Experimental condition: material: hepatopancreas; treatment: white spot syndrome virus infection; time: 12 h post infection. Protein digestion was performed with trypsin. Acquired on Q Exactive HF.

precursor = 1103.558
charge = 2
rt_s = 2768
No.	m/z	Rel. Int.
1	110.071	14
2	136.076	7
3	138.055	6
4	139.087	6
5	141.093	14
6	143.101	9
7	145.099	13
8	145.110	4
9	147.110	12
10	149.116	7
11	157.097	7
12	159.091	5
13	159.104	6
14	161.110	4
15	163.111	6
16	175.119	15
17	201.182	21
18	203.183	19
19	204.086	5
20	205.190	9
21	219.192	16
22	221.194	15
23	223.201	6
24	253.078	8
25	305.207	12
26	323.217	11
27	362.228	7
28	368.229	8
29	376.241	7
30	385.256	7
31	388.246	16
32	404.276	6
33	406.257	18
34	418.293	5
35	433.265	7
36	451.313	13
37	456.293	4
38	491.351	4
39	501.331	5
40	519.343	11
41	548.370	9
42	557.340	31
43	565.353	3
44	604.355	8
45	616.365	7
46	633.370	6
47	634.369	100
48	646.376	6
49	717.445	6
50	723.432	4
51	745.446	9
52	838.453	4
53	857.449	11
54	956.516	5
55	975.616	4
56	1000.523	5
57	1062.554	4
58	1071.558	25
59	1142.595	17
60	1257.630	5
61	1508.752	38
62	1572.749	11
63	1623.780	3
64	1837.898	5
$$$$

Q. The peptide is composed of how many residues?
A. 18 residues.

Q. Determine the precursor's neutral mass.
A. Take the m/z, subtract 1.00728, multiply what remains by 2, and you get 2205.101 Da.

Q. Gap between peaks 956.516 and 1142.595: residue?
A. The two peaks differ by 186.079; this matches tryptophan (W), residue mass 186.079.

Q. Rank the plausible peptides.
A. (+304.21)-TLDPAM(+15.99)DWVGGADTAPLR - high, 99%

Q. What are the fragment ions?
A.
634.369 b3
1508.752 y15-CH4SO
557.340 y5
1071.558 precursor-CH4SO^2+
406.257 b1
1142.595 y11
175.119 y1
1572.749 y15
857.449 y9
519.343 b2
368.229 y3-NH3
385.256 y3
616.365 b3-H2O
1000.523 b7-CH4SO
956.516 y10
159.091 imm. W
1257.630 y12
501.331 b2-H2O
491.351 a2
456.293 y4
1623.780 y16-CH4SO

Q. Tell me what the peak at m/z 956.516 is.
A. m/z 956.516: y10, the last 10 residues (VGGADTAPLR), charge 1+.

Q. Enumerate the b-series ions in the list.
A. b1, b2 and b3.

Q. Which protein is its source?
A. Fibronectin type-III domain-containing protein (C7M84_009145, A0A3R7PHX2), residues 1009 to 1026.

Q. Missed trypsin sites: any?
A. Missed cleavages: none.